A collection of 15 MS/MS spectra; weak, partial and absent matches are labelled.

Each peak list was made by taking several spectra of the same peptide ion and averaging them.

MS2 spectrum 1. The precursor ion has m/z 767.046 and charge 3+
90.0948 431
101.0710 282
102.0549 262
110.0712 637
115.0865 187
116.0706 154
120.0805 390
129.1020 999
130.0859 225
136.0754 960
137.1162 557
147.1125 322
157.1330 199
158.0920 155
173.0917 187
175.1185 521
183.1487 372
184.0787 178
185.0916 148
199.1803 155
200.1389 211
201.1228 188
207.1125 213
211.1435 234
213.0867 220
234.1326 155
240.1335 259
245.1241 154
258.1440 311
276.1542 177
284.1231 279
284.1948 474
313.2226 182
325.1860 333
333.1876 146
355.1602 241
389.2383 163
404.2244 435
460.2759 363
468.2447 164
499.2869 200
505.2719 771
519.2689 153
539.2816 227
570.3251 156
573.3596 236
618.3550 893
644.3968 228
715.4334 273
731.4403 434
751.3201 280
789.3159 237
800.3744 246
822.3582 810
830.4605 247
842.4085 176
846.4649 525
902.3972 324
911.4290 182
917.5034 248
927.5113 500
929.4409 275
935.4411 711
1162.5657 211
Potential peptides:
1. EKGAQN(+0.98)GCIIAGDNPDAALALEK (confidence 99%)
Mods: deamidation on N6; Elemental formula: C96H159N27O36S; Calculated monoisotopic mass: 2298.1162 Da; Protein match: Carbamoyl phosphate synthase small chain (carA, P0A6F1)
Fragment ions:
ion	m/z
immonium Q	101.0710
a1+	102.0549
y1-H2O+	129.1020
y1-NH3+	130.0859
y1+	147.1125
b4-NH3++	185.0916
b2-H2O+	240.1335
b2+	258.1440
y2+	276.1542
int. PDA	284.1231
int. PDAA	355.1602
y3+	389.2383
y4+	460.2759
int. PDAAL	468.2447
int. PDAALA	539.2816
y5+	573.3596
y6+	644.3968
y7+	715.4334
b8+	789.3159
y8+	830.4605
b9+	902.3972
b19-H2O++	911.4290
y9+	927.5113

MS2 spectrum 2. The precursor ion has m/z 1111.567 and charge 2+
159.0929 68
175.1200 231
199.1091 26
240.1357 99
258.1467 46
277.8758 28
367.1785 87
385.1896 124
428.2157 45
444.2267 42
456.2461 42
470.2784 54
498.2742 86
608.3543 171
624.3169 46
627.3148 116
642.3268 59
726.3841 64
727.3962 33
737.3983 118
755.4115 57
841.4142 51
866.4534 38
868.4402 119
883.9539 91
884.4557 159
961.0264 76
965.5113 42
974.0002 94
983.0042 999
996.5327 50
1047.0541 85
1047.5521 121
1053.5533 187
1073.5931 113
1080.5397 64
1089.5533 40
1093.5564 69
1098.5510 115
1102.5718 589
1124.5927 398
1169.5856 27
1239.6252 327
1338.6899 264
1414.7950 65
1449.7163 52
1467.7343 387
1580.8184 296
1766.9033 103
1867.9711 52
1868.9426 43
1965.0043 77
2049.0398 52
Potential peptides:
1. EKPTWLEVDAGKMEGTFKR (confidence 99%)
Mods: none; Elemental formula: C99H156N26O30S; Calculated monoisotopic mass: 2221.1201 Da; Protein match: Small ribosomal subunit protein uS4 (rpsD, P0A7V8)
Fragment ions:
ion	m/z
immonium W	159.0929
y1+	175.1200
int. PT	199.1091
b2-H2O+	240.1357
b2+	258.1467
int. PTW-H2O	367.1785
int. PTW	385.1896
b4+	456.2461
int. PTWL	498.2742
y5+	608.3543
b5-H2O+	624.3169
int. PTWLE	627.3148
b5+	642.3268
int. PTWLEV	726.3841
int. PTWLEV 13C	727.3962
y6+	737.3983
b6+	755.4115
b7-H2O+	866.4534
y7+	868.4402
y15++	883.9539
b7+	884.4557
b8-H2O+	965.5113
y17-H2O++	974.0002
y17++	983.0042
y8+	996.5327
y18++	1047.0541
y18++ 13C	1047.5521
y9+	1053.5533
b9-H2O+	1080.5397
b9+	1098.5510
precursor-H2O++	1102.5718
y10+	1124.5927
b10+	1169.5856
y11+	1239.6252
y12+	1338.6899
y13-H2O+	1449.7163
y13+	1467.7343
y14+	1580.8184
y15+	1766.9033
y17+	1965.0043

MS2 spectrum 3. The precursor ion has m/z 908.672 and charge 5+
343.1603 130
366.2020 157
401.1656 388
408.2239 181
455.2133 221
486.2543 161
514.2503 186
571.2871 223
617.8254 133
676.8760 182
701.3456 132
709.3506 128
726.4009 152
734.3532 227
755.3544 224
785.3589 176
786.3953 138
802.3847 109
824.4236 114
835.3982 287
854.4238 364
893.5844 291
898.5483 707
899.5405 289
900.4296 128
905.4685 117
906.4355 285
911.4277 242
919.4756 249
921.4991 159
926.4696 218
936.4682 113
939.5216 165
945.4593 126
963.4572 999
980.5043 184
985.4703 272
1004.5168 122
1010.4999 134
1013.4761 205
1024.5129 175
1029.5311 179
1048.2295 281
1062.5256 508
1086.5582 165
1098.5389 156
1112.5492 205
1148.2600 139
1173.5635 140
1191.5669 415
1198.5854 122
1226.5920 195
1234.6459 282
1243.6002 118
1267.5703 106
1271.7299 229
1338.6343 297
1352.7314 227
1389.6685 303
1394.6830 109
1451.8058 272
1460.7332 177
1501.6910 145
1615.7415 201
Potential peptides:
1. DPQTEAIVMIGEIGGSAEEEAAAYIKEHVTKPVVGYIAGVTAPK (confidence 60%)
Fragment ions:
ion	m/z
b7+	755.3544
b8+	854.4238
b9+	985.4703
y31+++	1048.2295
b10+	1098.5389
b12-NH3+	1267.5703
y13+	1271.7299

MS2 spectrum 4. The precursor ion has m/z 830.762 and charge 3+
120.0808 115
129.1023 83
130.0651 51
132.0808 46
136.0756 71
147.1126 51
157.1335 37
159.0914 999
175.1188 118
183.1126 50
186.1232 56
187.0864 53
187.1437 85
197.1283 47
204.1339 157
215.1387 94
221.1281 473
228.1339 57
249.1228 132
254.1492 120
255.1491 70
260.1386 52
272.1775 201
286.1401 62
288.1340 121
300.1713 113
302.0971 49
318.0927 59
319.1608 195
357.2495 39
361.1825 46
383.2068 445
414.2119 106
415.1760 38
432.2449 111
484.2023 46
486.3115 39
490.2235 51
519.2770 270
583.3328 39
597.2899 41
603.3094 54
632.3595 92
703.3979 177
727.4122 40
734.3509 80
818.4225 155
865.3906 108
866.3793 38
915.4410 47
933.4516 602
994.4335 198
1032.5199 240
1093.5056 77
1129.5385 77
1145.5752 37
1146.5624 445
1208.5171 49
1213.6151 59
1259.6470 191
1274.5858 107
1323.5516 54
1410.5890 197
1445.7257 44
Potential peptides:
1. EKTSQEKLTWLNVN(+0.98)DALSIDGK (confidence 99%)
Mods: deamidation on N14; Elemental formula: C108H176N28O39; Calculated monoisotopic mass: 2489.2649 Da; Protein match: Inhibitor of vertebrate lysozyme (ivy, P0AD59)
Fragment ions:
ion	m/z
y1-H2O+	129.1023
y1+	147.1126
immonium W	159.0914
y2-H2O+	186.1232
int. LT-CO	187.1437
int. LT-H2O	197.1283
y2+	204.1339
int. LT	215.1387
int. LN	228.1339
y5++	260.1386
int. WL-CO	272.1775
int. IDG	286.1401
int. TW	288.1340
int. WL	300.1713
int. N(+0.98)DA	302.0971
y3+	319.1608
int. WLN	414.2119
int. N(+0.98)DAL	415.1760
y4+	432.2449
y5+	519.2770
y6+	632.3595
y7+	703.3979
y8+	818.4225
y9-H2O+	915.4410
y9+	933.4516
y10+	1032.5199
y11-NH3+	1129.5385
y11+	1146.5624
b10-H2O+	1213.6151
y12+	1259.6470
y13+	1445.7257

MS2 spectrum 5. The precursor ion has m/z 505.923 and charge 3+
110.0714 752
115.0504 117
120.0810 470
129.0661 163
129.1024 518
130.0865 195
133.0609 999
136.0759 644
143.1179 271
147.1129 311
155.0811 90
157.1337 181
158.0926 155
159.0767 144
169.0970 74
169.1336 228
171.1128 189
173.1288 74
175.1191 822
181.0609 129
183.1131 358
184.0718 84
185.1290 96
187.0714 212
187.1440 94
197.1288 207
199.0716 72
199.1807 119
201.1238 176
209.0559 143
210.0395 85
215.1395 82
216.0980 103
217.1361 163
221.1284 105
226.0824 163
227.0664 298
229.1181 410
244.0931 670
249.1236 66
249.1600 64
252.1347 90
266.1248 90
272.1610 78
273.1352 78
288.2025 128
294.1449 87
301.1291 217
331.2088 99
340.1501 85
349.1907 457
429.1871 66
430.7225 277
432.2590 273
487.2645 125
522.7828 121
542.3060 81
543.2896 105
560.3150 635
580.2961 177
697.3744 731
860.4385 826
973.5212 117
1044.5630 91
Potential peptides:
1. DQIDAIYHQTGVR (confidence 99%)
Mods: none; Elemental formula: C65H102N20O22; Calculated monoisotopic mass: 1514.7478 Da; Protein match: Phosphoenolpyruvate synthase regulatory protein (ppsR, P0A8A4)
Fragment ions:
ion	m/z
immonium H	110.0714
immonium Y	136.0759
int. AI-CO	157.1337
y1-NH3+	158.0926
int. TG	159.0767
y1+	175.1191
int. AI	185.1290
int. DA	187.0714
int. ID-CO	201.1238
a2+	216.0980
b2-H2O+	226.0824
b2-NH3+	227.0664
int. ID	229.1181
b2+	244.0931
int. HQ	266.1248
int. YH-CO	273.1352
int. YH	301.1291
y3+	331.2088
b3-NH3+	340.1501
y6++	349.1907
int. YHQ	429.1871
y7++	430.7225
y4+	432.2590
y8++	487.2645
y9++	522.7828
y5-H2O+	542.3060
y5-NH3+	543.2896
y5+	560.3150
y10++	580.2961
y6+	697.3744
y7+	860.4385
y8+	973.5212
y9+	1044.5630

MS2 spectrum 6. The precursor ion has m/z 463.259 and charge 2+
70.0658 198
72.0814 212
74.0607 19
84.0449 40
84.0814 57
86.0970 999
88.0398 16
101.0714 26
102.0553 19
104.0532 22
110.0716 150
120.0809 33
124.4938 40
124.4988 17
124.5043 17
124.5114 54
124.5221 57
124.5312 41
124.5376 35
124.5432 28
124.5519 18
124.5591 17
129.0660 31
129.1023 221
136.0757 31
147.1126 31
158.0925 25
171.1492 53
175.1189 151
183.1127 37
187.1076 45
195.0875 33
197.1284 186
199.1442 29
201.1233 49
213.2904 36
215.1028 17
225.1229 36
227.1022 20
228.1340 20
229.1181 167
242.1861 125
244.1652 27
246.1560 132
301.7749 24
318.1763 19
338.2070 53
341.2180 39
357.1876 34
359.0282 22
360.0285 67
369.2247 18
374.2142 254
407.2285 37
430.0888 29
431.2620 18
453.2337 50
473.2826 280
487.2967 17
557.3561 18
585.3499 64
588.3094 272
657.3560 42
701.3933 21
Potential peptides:
1. E(-18.01)ILDVQAR (confidence 99%)
Mods: cyclisation to pyroglutamate on E1; Elemental formula: C40H68N12O13; Calculated monoisotopic mass: 924.5029 Da; Protein match: Esterase FrsA (frsA, P04335)
Fragment ions:
ion	m/z
immonium V	72.0814
a1+	84.0449
immonium L/I	86.0970
immonium D	88.0398
immonium Q	101.0714
y1-NH3+	158.0925
y1+	175.1189
int. DV-CO	187.1076
a2+	197.1284
int. LD-CO	201.1233
int. DV	215.1028
b2+	225.1229
int. VQ	228.1340
int. LD	229.1181
y2+	246.1560
b3+	338.2070
y3-NH3+	357.1876
y3+	374.2142
b4+	453.2337
y4+	473.2826
y5+	588.3094
y6+	701.3933

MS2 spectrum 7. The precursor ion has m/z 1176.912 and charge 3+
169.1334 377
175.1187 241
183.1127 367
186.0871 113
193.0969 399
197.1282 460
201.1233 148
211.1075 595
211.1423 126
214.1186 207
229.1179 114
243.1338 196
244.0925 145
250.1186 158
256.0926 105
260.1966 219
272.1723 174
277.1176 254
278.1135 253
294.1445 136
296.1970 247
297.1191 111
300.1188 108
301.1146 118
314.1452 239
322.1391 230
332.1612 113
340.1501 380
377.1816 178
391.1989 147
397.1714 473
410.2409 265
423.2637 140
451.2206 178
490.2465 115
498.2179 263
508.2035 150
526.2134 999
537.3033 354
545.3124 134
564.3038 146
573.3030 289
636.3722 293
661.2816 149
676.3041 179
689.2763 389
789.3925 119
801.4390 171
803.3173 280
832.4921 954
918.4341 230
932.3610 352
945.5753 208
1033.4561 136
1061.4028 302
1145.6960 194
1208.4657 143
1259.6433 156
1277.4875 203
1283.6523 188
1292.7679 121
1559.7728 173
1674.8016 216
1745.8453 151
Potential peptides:
1. E(-18.01)LFGHAPEGKKGFFEQANGGSVLLDEIGEMSPR (confidence 90%)
Mods: cyclisation to pyroglutamate on E1; Elemental formula: C157H238N42O49S; Calculated monoisotopic mass: 3527.7144 Da; Protein match: HTH-type transcriptional regulatory protein TyrR (tyrR, P07604)
Fragment ions:
ion	m/z
y1+	175.1187
a2+	197.1282
y2+	272.1723
y4+	490.2465
y6+	676.3041
y7+	789.3925
y8+	918.4341
y9+	1033.4561
y11+	1259.6433
y15+	1559.7728

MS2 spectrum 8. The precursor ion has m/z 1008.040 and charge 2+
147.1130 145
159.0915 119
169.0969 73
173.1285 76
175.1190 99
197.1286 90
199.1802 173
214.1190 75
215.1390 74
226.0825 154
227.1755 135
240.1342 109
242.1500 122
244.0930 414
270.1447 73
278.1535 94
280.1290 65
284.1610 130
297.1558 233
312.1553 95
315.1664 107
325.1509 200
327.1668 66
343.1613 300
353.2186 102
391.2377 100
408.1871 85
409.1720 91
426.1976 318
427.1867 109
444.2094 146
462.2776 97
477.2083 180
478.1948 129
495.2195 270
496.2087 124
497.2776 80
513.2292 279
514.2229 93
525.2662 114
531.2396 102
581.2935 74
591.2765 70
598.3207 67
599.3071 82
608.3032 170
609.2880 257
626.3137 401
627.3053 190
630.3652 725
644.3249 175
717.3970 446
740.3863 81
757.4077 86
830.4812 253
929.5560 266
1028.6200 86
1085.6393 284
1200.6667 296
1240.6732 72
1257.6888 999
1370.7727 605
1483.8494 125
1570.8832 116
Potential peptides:
1. EN(+0.98)VTSIIGN(+0.98)GVVLSPAALMK (confidence 99%)
Mods: deamidation on N2 and deamidation on N9; Elemental formula: C88H151N21O30S; Calculated monoisotopic mass: 2014.0656 Da; Protein match: Adenylosuccinate synthetase (purA, P0A7D4)
Fragment ions:
ion	m/z
y1+	147.1130
int. PA	169.0969
int. II-CO	199.1802
int. II	227.1755
int. PAA	240.1342
y2+	278.1535
int. SPAA	327.1668
int. IGN(+0.98)G	343.1613
int. PAAL	353.2186
y3+	391.2377
b4-H2O+	427.1867
y4+	462.2776
b6-H2O+	627.3053
y6+	630.3652
y7+	717.3970
b7-H2O+	740.3863
y8+	830.4812
y9+	929.5560
y10+	1028.6200
y11+	1085.6393
y12+	1200.6667
y13+	1257.6888
y14+	1370.7727
y15+	1483.8494
y16+	1570.8832

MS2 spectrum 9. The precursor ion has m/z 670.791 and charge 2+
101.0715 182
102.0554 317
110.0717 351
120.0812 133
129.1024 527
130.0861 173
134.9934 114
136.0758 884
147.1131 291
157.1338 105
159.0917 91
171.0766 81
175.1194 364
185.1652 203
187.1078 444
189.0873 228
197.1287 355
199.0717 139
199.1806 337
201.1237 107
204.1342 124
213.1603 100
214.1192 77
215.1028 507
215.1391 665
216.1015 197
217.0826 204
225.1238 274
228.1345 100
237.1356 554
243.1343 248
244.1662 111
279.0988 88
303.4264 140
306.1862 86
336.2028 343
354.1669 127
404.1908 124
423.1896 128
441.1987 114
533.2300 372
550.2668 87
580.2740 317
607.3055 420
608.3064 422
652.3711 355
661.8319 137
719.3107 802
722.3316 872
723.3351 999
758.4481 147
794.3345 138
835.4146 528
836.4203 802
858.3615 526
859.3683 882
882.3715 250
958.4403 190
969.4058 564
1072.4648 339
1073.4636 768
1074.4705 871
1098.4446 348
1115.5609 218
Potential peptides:
1. ELESYWENDR (confidence 99%)
Mods: none; Elemental formula: C58H81N15O22; Calculated monoisotopic mass: 1339.5681 Da
Fragment ions:
ion	m/z
a1+	102.0554
immonium Y	136.0758
immonium W	159.0917
y1+	175.1194
a2+	215.1391
b2-H2O+	225.1238
b2+	243.1343
b3-H2O+	354.1669
y3+	404.1908
b4-H2O+	441.1987
y4+	533.2300
y5+	719.3107
y6+	882.3715
y7+	969.4058
y8+	1098.4446

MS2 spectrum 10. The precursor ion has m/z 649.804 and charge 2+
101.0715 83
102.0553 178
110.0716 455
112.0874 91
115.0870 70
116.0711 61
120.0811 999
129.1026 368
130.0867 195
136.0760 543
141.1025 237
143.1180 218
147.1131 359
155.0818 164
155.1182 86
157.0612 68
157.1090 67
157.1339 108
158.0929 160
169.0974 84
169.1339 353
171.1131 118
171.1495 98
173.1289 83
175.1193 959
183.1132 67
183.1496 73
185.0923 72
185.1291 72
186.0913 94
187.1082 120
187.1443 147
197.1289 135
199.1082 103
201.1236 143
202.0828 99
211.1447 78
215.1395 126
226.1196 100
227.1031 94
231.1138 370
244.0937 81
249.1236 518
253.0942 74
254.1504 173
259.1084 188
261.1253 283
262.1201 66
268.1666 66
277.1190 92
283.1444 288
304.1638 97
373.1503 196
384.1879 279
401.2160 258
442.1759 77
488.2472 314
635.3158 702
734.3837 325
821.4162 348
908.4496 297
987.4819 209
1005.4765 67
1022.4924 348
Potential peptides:
1. EFNSSVFSPER (confidence 99%)
Mods: none; Elemental formula: C57H83N15O20; Calculated monoisotopic mass: 1297.5939 Da; Protein match: Ribosomal protein S12 methylthiotransferase accessory factor YcaO (ycaO, P75838)
Fragment ions:
ion	m/z
a1+	102.0553
immonium R-NH3	112.0874
immonium F	120.0811
y1-H2O+	157.1090
y1-NH3+	158.0929
int. SV-H2O	169.0974
y1+	175.1193
int. SP	185.0923
int. SV	187.1082
int. PE-CO	199.1082
int. NS	202.0828
int. PE	227.1031
a2+	249.1236
b2-H2O+	259.1084
int. FN	262.1201
b2+	277.1190
y2+	304.1638
b3-H2O+	373.1503
y3-NH3+	384.1879
y3+	401.2160
y4+	488.2472
y5+	635.3158
y6+	734.3837
y7+	821.4162
y8+	908.4496
y9+	1022.4924

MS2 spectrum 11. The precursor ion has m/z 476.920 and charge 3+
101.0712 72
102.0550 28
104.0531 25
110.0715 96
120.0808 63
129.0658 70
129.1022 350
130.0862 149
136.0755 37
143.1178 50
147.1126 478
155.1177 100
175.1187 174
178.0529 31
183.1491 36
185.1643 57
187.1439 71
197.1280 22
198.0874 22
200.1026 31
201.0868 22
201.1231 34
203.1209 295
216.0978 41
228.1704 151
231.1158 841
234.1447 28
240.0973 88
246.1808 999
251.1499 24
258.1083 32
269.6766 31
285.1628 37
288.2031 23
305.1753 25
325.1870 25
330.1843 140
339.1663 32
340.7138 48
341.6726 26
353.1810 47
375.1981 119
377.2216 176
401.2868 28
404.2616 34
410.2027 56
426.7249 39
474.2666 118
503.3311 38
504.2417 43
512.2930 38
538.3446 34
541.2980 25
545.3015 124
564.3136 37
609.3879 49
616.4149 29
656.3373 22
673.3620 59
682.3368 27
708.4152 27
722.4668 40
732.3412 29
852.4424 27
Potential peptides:
1. EQLGLSQQAVAER (confidence 90%)
Mods: none; Elemental formula: C59H101N19O22; Calculated monoisotopic mass: 1427.7369 Da; Protein match: Cytoskeleton protein RodZ (rodZ, P27434)
Fragment ions:
ion	m/z
immonium Q	101.0712
a1+	102.0550
y1+	175.1187
b2-H2O+	240.0973
b2+	258.1083
b3-H2O+	353.1810
y3+	375.1981
b4-H2O+	410.2027
y4+	474.2666
b5+	541.2980
y5+	545.3015
y6-NH3+	656.3373
y6+	673.3620

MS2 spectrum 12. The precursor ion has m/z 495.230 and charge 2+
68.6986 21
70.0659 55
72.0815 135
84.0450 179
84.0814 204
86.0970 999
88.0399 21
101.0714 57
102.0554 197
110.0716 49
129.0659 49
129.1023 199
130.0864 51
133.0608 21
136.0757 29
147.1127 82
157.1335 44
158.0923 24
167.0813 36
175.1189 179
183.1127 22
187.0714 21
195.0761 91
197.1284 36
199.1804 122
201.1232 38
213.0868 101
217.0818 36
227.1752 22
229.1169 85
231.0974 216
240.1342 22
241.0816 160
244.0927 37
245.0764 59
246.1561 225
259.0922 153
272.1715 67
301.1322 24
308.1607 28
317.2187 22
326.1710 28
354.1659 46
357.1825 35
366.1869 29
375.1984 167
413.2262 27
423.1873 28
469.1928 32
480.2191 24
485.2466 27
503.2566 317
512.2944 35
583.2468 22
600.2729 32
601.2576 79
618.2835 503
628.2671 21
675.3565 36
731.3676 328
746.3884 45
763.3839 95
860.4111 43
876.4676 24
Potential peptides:
1. EELDQEAR (confidence 99%)
Mods: none; Elemental formula: C39H64N12O18; Calculated monoisotopic mass: 988.4462 Da; Protein match: Der GTPase-activating protein YihI (yihI, P0A8H6)
Fragment ions:
ion	m/z
immonium E-H2O	84.0450
immonium L/I	86.0970
immonium D	88.0399
immonium Q	101.0714
a1+	102.0554
y1-NH3+	158.0923
y1+	175.1189
int. LD-CO	201.1232
int. LD	229.1169
a2+	231.0974
b2-H2O+	241.0816
int. DQ	244.0927
y2+	246.1561
b2+	259.0922
y5-NH3++	301.1322
b3-H2O+	354.1659
y3-H2O+	357.1825
y6++	366.1869
y3+	375.1984
b4-H2O+	469.1928
y4-H2O+	485.2466
y4+	503.2566
y5-H2O+	600.2729
y5-NH3+	601.2576
y5+	618.2835
y6+	731.3676
y7+	860.4111

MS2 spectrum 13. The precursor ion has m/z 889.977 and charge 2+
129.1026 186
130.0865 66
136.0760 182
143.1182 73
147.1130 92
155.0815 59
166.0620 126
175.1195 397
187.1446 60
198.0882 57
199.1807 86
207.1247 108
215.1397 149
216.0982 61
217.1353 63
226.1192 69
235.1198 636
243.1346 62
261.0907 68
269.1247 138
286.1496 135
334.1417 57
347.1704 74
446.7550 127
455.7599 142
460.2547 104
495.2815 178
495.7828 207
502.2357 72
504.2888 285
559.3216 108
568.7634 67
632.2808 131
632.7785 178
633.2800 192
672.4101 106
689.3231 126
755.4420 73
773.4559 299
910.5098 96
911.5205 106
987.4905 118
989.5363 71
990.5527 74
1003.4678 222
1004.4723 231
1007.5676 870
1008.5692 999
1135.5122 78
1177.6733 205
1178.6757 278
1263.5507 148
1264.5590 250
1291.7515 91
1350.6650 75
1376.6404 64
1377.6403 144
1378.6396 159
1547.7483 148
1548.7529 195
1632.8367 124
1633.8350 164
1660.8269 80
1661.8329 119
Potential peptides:
1. DMELIGIPHTIVLGDR (confidence 99%)
Mods: none; Elemental formula: C78H131N21O24S; Calculated monoisotopic mass: 1777.9397 Da; Protein match: Proline--tRNA ligase (proS, P16659)
Fragment ions:
ion	m/z
y1+	175.1195
y3+	347.1704
y8-H2O++	446.7550
y8++	455.7599
y4+	460.2547
y9-H2O++	495.2815
y9-H2O++ 13C	495.7828
y9++	504.2888
y5+	559.3216
y6+	672.4101
y7-H2O+	755.4420
y7+	773.4559
y8+	910.5098
y8+ 13C	911.5205
y9-NH3+	990.5527
y9+	1007.5676
y9+ 13C	1008.5692
y11+	1177.6733
y11+ 13C	1178.6757

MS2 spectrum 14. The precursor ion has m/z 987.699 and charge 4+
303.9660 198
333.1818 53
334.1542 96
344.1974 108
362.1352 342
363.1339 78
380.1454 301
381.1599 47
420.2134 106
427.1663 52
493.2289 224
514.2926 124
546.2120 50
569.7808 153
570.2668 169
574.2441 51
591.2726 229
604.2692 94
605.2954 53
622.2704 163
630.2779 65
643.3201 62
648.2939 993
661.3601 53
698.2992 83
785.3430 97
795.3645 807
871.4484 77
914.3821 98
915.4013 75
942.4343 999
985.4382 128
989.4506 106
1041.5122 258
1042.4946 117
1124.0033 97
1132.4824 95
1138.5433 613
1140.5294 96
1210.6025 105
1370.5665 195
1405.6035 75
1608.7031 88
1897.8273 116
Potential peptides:
1. DTYLEYEAFAKKDWFDFYGYADAPVFFGGNSDAK (confidence 90%)
Mods: none; Elemental formula: C188H247N39O56; Calculated monoisotopic mass: 3946.7679 Da; Protein match: Nucleoside-specific channel-forming protein Tsx (tsx, P0A927)
Fragment ions:
ion	m/z
y3+	333.1818
int. WF	334.1542
int. PVF	344.1974
b3-H2O+	362.1352
b3-H2O+ 13C	363.1339
b3+	380.1454
y4+	420.2134
b4+	493.2289
y11++	569.7808
y6-NH3+	574.2441
y6+	591.2726
b5-H2O+	604.2692
y12++	605.2954
b5+	622.2704
y7-H2O+	630.2779
y7+	648.2939
b6+	785.3430
y8+	795.3645
b7+	914.3821
y9+	942.4343
b8+	985.4382
y10+	1041.5122
b9+	1132.4824
y11+	1138.5433
b23++	1405.6035

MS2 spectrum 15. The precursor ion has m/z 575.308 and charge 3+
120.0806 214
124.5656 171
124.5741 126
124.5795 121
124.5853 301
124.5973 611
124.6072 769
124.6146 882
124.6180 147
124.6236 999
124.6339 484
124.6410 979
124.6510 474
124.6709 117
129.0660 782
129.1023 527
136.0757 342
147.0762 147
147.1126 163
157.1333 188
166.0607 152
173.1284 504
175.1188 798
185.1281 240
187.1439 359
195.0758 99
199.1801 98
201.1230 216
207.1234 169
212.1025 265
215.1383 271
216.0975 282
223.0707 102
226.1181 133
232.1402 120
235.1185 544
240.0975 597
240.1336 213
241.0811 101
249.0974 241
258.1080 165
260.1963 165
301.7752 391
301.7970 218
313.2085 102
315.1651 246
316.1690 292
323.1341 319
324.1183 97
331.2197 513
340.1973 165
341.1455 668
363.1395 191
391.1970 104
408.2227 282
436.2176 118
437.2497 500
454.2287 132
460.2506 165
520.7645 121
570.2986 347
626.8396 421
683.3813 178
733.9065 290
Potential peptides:
1. EQTLIVTHLNEDRR (confidence 99%)
Mods: none; Elemental formula: C72H122N24O25; Calculated monoisotopic mass: 1722.9013 Da; Protein match: Multifunctional conjugation protein TraI (traI, P14565)
Fragment ions:
ion	m/z
y1+	175.1188
b2-H2O+	240.0975
b2-NH3+	241.0811
b2+	258.1080
y2-H2O+	313.2085
y2+	331.2197
b3-H2O+	341.1455
b4-H2O+	454.2287
y8++	520.7645
y9++	570.2986
y10++	626.8396
y11++	683.3813
y12++	733.9065

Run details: Source species: Escherichia coli. Fragmentation | HCD.